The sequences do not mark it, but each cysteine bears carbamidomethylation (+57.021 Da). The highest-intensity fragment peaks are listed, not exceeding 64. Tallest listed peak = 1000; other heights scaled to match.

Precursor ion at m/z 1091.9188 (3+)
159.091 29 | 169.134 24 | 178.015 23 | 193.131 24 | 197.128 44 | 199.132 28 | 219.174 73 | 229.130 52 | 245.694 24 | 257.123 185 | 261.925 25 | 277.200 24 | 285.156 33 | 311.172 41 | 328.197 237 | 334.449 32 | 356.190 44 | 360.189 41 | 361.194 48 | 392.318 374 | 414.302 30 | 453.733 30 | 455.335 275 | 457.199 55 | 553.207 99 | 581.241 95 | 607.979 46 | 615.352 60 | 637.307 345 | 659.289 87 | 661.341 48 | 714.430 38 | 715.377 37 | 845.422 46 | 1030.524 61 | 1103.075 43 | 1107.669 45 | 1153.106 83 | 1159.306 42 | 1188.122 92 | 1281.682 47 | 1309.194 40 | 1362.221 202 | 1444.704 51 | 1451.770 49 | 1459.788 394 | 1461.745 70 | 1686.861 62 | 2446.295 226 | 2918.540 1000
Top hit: VGAGAPVYLAAVLEYLTAEILELAGNAARDN[+0.9840]K (less likely); else VGAGAPVYLAAVLEYLTAEILELAGN[+0.9840]AARDNK (less likely)
Measured neutral mass: 3272.735 Da
Fragment assignments for the leading candidate: {"y27": 2918.540, "y27^2": 1459.788, "a5": 328.197, "y23": 2446.295, "internal NAA": 257.123, "y22^2": 1188.122, "y16": 1686.861, "y10": 1030.524, "internal PVYLAA": 615.352, "b5": 356.190, "y20^2": 1103.075, "internal PVY": 360.189, "b8": 715.377, "b4": 285.156}

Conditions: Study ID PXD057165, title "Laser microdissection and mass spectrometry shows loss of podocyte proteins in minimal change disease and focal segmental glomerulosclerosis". The sample was sourced from Homo sapiens. Sample conditions: material: kidney glomeruli (laser-microdissected, FFPE biopsy); clinical group: membranous nephropathy. Cleavage enzyme: trypsin. Acquired on Q Exactive.